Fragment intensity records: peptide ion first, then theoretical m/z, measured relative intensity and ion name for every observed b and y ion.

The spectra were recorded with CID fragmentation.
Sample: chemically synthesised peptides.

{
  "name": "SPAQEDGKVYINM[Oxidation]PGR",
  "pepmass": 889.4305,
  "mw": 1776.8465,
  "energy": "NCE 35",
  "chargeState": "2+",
  "mz": [329.193, 384.188, 476.229, 513.230, 590.271, 628.257, 685.279, 697.840, 703.356, 725.338, 761.870, 797.388, 802.375, 813.374, 845.914, 866.419, 912.442, 965.487, 1075.505, 1093.582, 1150.604, 1188.589, 1265.631, 1302.632, 1394.673, 1449.668, 1522.732],
  "rel_int": [21, 8, 8, 17, 29, 42, 8, 4, 29, 4, 46, 79, 42, 38, 42, 100, 50, 62, 29, 8, 67, 25, 25, 8, 21, 21, 4],
  "assignment": ["y3", "b4", "y4", "b5", "y5", "b6", "b7", "y12^2", "y6", "b13^2", "y13^2", "y14^2", "b15^2", "b8", "y15^2", "y7", "b9", "y8", "b10", "y9", "y10", "b11", "y11", "b12", "y12", "b13", "y13"]
}

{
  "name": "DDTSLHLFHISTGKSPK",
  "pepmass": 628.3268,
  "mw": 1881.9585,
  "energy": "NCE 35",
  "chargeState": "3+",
  "mz": [231.061, 244.166, 331.198, 332.109, 352.701, 409.243, 419.141, 459.293, 477.772, 516.314, 532.225, 533.751, 551.306, 590.293, 607.848, 617.362, 633.809, 669.284, 676.378, 684.333, 704.394, 712.844, 732.920, 776.436, 776.891, 782.368, 817.478, 820.407, 826.960, 868.934, 884.473, 929.436, 954.537, 1066.495, 1101.605, 1179.579, 1214.689],
  "rel_int": [7, 6, 9, 6, 2, 11, 7, 2, 15, 11, 3, 85, 51, 99, 29, 33, 2, 12, 75, 4, 76, 2, 34, 100, 79, 10, 28, 14, 43, 36, 2, 12, 3, 15, 4, 2, 1],
  "assignment": ["b2", "y2", "y3", "b3", "y7^2", "y8^2", "b4", "y4", "y9^2", "y5", "b5", "b9^2", "y10^2", "b10^2", "y11^2", "y6", "b11^2", "b6", "y12^2", "b12^2", "y7", "b13^2", "y13^2", "y14^2", "b14^2", "b7", "y8", "b15^2", "y15^2", "b16^2", "y16^2", "b8", "y9", "b9", "y10", "b10", "y11"]
}

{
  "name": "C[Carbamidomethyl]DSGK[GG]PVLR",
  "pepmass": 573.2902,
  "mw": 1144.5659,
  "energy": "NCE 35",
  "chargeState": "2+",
  "mz": [175.119, 242.666, 276.065, 288.203, 363.097, 363.735, 387.271, 392.245, 420.118, 435.761, 484.324, 486.234, 493.275, 662.256, 726.462, 759.309, 783.484, 858.377, 870.516, 971.461],
  "rel_int": [5, 2, 10, 6, 10, 1, 7, 2, 2, 12, 100, 3, 3, 38, 7, 2, 15, 3, 21, 7],
  "assignment": ["y1", "y4^2", "b2", "y2", "b3", "y5^2", "y3", "y6^2", "b4", "y7^2", "y4", "b8^2", "y8^2", "b5", "y5", "b6", "y6", "b7", "y7", "b8"]
}

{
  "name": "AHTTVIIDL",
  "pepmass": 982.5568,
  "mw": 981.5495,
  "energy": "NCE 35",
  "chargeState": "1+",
  "mz": [310.151, 411.199, 510.267, 623.351, 673.413, 736.435, 774.461, 851.462],
  "rel_int": [1, 2, 30, 74, 3, 100, 3, 72],
  "assignment": ["b3", "b4", "b5", "b6", "y6", "b7", "y7", "b8"]
}

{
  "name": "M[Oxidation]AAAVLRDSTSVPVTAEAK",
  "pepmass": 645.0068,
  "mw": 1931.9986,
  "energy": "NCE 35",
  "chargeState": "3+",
  "mz": [218.150, 219.080, 290.117, 358.203, 361.154, 407.737, 418.230, 460.222, 466.237, 501.777, 516.761, 519.277, 545.293, 560.277, 573.307, 602.806, 609.811, 618.346, 680.857, 715.398, 729.408, 737.399, 786.933, 814.467, 822.452, 857.970, 893.489, 893.954, 901.499, 931.467, 1002.547, 1032.514, 1119.546, 1218.615],
  "rel_int": [2, 5, 4, 20, 3, 2, 2, 4, 4, 1, 5, 4, 1, 11, 3, 4, 27, 8, 2, 100, 1, 11, 15, 5, 30, 24, 4, 4, 9, 1, 1, 2, 2, 9],
  "assignment": ["y2", "b2", "b3", "y7^2", "b4", "y8^2", "y4", "b5", "b9^2", "y10^2", "b10^2", "y5", "y11^2", "b11^2", "b6", "y12^2", "b12^2", "y6", "y13^2", "y7", "b7", "y14^2", "y15^2", "y8", "y16^2", "y17^2", "y18^2", "b18^2", "y9", "b9", "y10", "b10", "b11", "b12"]
}

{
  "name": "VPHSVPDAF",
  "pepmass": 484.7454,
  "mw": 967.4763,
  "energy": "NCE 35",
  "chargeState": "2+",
  "mz": [166.086, 237.123, 309.174, 334.187, 352.150, 366.687, 402.206, 421.219, 435.211, 449.203, 520.288, 548.271, 617.341, 635.304, 732.367, 803.405],
  "rel_int": [42, 12, 3, 3, 9, 2, 40, 3, 2, 72, 66, 2, 3, 1, 19, 100],
  "assignment": ["y1", "y2", "b6^2", "b3", "y3", "b7^2", "b8^2", "b4", "y8^2", "y4", "b5", "y5", "b6", "y6", "b7", "b8"]
}

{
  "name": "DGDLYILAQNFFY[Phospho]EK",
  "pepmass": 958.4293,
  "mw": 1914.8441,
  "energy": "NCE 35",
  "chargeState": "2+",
  "mz": [276.155, 288.083, 401.167, 519.185, 528.215, 563.734, 564.230, 620.276, 666.253, 677.314, 758.350, 790.398, 813.322, 814.892, 861.435, 872.405, 900.916, 927.365, 989.494, 1055.423, 1103.537, 1126.460, 1239.545, 1250.605, 1352.629, 1397.674, 1515.692, 1640.703, 1769.746],
  "rel_int": [3, 3, 3, 20, 4, 2, 9, 2, 13, 22, 4, 26, 15, 12, 28, 5, 12, 100, 14, 5, 7, 73, 51, 11, 25, 19, 8, 9, 2],
  "assignment": ["y2", "b3", "b4", "y3", "y7^2", "y8^2", "b5", "y9^2", "y4", "b6", "y11^2", "b7", "y5", "y12^2", "b8", "y13^2", "y14^2", "y6", "b9", "y7", "b10", "y8", "y9", "b11", "y10", "b12", "y11", "b13", "b14"]
}